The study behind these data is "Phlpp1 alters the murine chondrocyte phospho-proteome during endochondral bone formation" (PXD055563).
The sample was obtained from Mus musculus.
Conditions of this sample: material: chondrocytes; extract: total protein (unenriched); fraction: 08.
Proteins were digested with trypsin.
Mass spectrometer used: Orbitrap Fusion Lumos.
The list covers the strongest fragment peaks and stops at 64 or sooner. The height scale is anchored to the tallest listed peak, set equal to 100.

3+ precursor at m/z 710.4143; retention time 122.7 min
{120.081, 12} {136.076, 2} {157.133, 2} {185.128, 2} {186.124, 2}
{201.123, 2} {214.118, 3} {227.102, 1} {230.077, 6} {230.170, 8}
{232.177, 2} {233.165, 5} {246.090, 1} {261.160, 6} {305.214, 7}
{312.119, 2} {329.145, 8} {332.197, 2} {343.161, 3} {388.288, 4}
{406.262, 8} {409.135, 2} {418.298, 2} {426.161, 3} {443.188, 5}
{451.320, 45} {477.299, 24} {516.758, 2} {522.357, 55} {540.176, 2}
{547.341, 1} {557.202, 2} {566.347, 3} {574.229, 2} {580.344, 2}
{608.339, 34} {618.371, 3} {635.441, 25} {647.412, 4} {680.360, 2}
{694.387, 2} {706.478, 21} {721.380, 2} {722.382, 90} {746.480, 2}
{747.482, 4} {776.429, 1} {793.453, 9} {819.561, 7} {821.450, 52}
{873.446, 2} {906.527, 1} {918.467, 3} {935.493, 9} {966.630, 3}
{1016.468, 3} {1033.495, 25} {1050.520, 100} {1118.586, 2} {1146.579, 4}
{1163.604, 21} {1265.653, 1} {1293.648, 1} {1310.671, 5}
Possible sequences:
1. [TMTpro]-TAMNVNDLFLAIAK[TMTpro]: confident
Modified residues: a TMTpro tag on the N-terminus and a TMTpro tag on K14
Calculated monoisotopic mass: 2128.2211 Da
Bonds covered: 13 of 13
Protein match: Ras-related protein Rab-5B (Rab5b, P61021)
Species: Mus musculus
Measured neutral mass: 2128.221 Da
Order not shown by the fragments: none
Labelled peaks: 1050.52 b7 | 722.38 b4 | 522.36 y2 | 821.45 b5 | 451.32 y1 | 608.34 b3 | 1033.50 b7-NH3 | 635.44 y3 | 477.30 b2 | 1163.60 b8 | 706.48 y4 | 120.08 Imm-F | 935.49 b6 | 793.45 a5 | 329.15 internal VND | 406.26 b1 | 819.56 y5 | 305.21 cleaved tag | 230.08 internal ND | 261.16 internal LF | 1310.67 b9 | 233.17 internal LF-CO | 443.19 internal NVND | 1146.58 b8-NH3 | 214.12 internal NV | 918.47 b6-NH3 | 343.16 internal NDL | 966.63 y6 | 580.34 a3 | 185.13 internal LA | 694.39 a4 | 157.13 internal LA-CO | 186.12 internal NV-CO | 332.20 internal FLA | 1293.65 b9-NH3 | 246.09 internal MN